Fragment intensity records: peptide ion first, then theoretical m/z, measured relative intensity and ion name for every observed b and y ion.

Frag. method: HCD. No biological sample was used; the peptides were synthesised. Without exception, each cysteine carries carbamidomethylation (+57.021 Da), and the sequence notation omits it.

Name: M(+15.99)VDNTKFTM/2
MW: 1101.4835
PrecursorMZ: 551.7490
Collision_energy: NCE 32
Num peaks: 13
150.058 100 y1
247.111 47 b2
251.106 74 y2
362.138 19 b3
398.174 9 y3
476.181 9 b4
526.269 34 y4
577.229 27 b5
627.317 22 y5
741.360 15 y6
852.392 18 b7
856.387 45 y7
955.455 9 y8

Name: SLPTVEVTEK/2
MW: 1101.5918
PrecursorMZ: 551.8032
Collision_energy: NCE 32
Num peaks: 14
147.113 4 y1
201.123 11 b2
276.155 2 y2
298.176 2 b3
377.203 6 y3
451.745 100 y8^2+
476.271 6 y4
498.292 1 b5
508.287 1 y9^2+
605.314 10 y5
627.335 2 b6
704.383 23 y6
805.430 25 y7
902.483 30 y8

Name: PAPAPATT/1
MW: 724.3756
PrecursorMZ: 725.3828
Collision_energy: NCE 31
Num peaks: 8
169.097 84 b2
266.150 97 b3
337.187 100 b4
389.203 71 y4
434.240 17 b5
505.277 38 b6
557.293 35 y6
606.325 33 b7

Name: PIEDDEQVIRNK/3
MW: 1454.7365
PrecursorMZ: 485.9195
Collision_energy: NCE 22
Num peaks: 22
147.113 3 y1
211.144 16 b2
261.156 1 y2
265.674 2 y4^2+
315.208 2 y5^2+
340.187 3 b3
379.238 5 y6^2+
417.257 4 y3
443.759 13 y7^2+
455.214 3 b4
501.272 7 y8^2+
530.341 15 y4
558.786 9 y9^2+
570.241 10 b5
598.301 2 b10^2+
623.307 100 y10^2+
629.409 9 y5
655.323 3 b11^2+
679.849 39 y11^2+
699.283 4 b6
757.468 1 y6
827.342 5 b7

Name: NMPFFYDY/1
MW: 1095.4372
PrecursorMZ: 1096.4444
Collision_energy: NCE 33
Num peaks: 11
182.081 7 y1
246.091 54 b2
297.108 48 y2
343.143 83 b3
460.171 25 y3
490.212 20 b4
607.240 22 y4
637.280 27 b5
800.344 11 b6
851.361 100 y6
982.401 5 y7

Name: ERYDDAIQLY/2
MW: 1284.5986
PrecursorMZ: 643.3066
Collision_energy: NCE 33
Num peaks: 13
182.081 34 y1
286.151 2 b2
295.165 26 y2
375.656 4 b6^2+
423.224 2 y3
432.198 3 b7^2+
552.770 2 b9^2+
564.241 8 b4
679.268 35 b5
750.305 100 b6
863.389 61 b7
991.448 77 b8
1104.532 6 b9

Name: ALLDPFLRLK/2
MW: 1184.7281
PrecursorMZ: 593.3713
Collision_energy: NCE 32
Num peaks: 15
147.113 2 y1
185.128 47 b2
260.197 1 y2
298.213 7 b3
387.255 42 y6^2+
413.239 8 b4
416.298 3 y3
444.769 9 y7^2+
501.311 9 y8^2+
529.382 5 y4
557.853 4 y9^2+
676.450 6 y5
773.503 100 y6
888.530 23 y7
1001.614 15 y8

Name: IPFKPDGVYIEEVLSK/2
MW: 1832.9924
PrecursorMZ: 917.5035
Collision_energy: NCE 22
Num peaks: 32
147.113 4 y1
211.144 14 b2
234.145 17 y2
347.229 16 y3
358.213 17 b3
446.297 7 y4
486.307 89 b4
575.340 5 y5
583.360 2 b5
694.858 11 b12^2+
698.387 17 b6
704.383 5 y6
738.901 21 y13^2+
744.393 15 b13^2+
800.935 8 b14^2+
812.435 31 y14^2+
817.467 3 y7
844.451 7 b15^2+
854.477 6 b8
860.961 69 y15^2+
980.530 6 y8
1017.540 4 b9
1130.625 4 b10
1136.620 17 y10
1251.647 2 y11
1259.667 5 b11
1348.699 100 y12
1388.710 3 b12
1476.794 4 y13
1487.778 9 b13
1600.862 9 b14
1623.863 7 y14

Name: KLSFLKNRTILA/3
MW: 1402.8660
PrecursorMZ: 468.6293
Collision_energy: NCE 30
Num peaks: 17
203.139 47 y2
242.186 15 b2
408.259 12 y7^2+
464.801 11 y8^2+
476.287 23 b4
494.309 8 b8^2+
538.335 9 y9^2+
544.832 20 b9^2+
573.372 9 y5
581.851 69 y10^2+
589.371 12 b5
601.374 100 b10^2+
638.393 75 y11^2+
657.916 21 b11^2+
687.415 61 y6
815.510 33 y7
928.594 8 y8

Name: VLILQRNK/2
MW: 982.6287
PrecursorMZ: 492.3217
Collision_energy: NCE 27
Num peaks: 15
147.113 5 y1
213.160 93 b2
261.156 4 y2
326.244 27 b3
329.703 10 y5^2+
386.245 100 y6^2+
417.257 9 y3
439.328 4 b4
442.787 61 y7^2+
545.315 41 y4
658.399 84 y5
723.488 3 b6
771.484 98 y6
837.531 5 b7
884.568 8 y7